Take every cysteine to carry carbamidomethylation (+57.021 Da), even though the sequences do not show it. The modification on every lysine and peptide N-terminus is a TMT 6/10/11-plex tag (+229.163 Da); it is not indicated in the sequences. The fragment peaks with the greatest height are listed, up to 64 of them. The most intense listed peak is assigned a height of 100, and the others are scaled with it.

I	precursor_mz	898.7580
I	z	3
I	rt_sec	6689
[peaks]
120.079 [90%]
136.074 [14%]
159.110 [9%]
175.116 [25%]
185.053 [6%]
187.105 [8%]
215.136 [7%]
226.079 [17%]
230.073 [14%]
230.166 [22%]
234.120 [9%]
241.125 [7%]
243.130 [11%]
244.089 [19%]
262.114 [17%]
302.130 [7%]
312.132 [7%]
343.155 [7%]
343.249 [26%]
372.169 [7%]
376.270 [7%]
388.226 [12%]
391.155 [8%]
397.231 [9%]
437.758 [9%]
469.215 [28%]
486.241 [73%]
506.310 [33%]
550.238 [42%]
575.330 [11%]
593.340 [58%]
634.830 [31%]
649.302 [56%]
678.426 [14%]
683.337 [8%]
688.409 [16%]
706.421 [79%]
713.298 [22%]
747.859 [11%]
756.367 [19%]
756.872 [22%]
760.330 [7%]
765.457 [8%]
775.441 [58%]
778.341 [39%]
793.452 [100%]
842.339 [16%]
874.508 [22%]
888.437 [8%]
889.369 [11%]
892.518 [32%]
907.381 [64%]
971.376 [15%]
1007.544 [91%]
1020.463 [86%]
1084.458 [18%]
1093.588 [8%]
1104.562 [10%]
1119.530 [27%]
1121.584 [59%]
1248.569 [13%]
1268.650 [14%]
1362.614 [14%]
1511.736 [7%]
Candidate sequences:
1. LYSLSVDNFNEVLEEYPMM[Oxidation]R, probability 0.50
2. LYSLSVDNFNEVLEEYPM[Oxidation]MR, probability 0.50
Assigned peaks under the best match:
y(1)	175.116
y(4)	550.238
y(5)	713.298
y(6)	842.339
y(7)	971.376
y(8)	1084.458
b(1)	343.249
b(2)	506.310
b(3)	593.340
b(4)	706.421
b(5)	793.452
b(6)	892.518
b(7)	1007.544
b(8)	1121.584
b(9)	1268.650
b(11)	1511.736
y(4)-CH4SO	486.241
y(5)-CH4SO	649.302
y(7)-CH4SO	907.381
y(8)-CH4SO	1020.463
y(9)-CH4SO	1119.530
y(10)-CH4SO	1248.569
y(11)-CH4SO	1362.614
y(12)-H2O 2+	778.341
b(3)-H2O	575.330
b(4)-H2O	688.409
b(5)-H2O	775.441
b(6)-H2O	874.508
b(8)-NH3	1104.562
a(4)	678.426
a(5)	765.457
a(8)	1093.588
SV-CO internal	159.110
SV internal	187.105
LE-CO internal	215.136
NE-H2O internal	226.079
DN internal	230.073
NF-CO internal	234.120
LE internal	243.130
NE internal	244.089
NF internal	262.114
SVD internal	302.130
NEV internal	343.155
LEE internal	372.169
FNE internal	391.155
immonium F	120.079
immonium Y	136.074
tag ion	230.166

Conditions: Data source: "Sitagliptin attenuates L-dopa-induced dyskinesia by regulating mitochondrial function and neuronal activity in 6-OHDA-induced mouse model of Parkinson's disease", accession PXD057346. The sample was prepared from Mus musculus. Recorded for this sample: run type: fraction series; material: striatum; mixed conditions: vehicle + L-dopa and sitagliptin + L-dopa; fraction: fraction 01. enzyme=trypsin. Spectra were recorded on Orbitrap Exploris 240 using HCD fragmentation.